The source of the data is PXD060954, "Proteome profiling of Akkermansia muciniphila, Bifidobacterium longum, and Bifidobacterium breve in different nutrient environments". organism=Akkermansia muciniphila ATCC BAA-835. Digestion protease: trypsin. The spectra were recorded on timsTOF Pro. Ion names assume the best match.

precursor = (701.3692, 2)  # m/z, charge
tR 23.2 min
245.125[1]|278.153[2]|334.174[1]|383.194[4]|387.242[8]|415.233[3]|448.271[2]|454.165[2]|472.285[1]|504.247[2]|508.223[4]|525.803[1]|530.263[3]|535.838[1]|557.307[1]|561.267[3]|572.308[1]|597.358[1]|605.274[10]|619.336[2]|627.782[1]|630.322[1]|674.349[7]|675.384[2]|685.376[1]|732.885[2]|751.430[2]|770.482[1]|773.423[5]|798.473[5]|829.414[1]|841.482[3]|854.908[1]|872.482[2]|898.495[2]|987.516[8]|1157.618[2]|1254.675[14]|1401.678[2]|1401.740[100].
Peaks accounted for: 278.153: y2 | 504.247: y4 | 561.267: y5 | 674.349: y6 | 773.423: y7 | 872.482: y8 | 987.516: y9 | 1157.618: y11 | 1254.675: y12 | 245.125: b2 | 415.233: b4 | 530.263: b5 | 841.482: b8 | 898.495: b9 | 619.336: y12-NH3²⁺ | 1401.740: precursor | 383.194: int PGID
Leading candidate: FPGIDVVLGPEMK, 90%
Mods: none
Theoretical neutral mass: 1400.7374 Da
Mass error: -9.6 ppm
Protein match: Carbamoyl phosphate synthase large chain (carB, B2URJ1)
Position in protein: 891-903
Taxon: Akkermansia muciniphila
Neutral mass: 1400.724 Da
Residues whose order the peaks leave open: G3-I4, P10-E11, M12-K13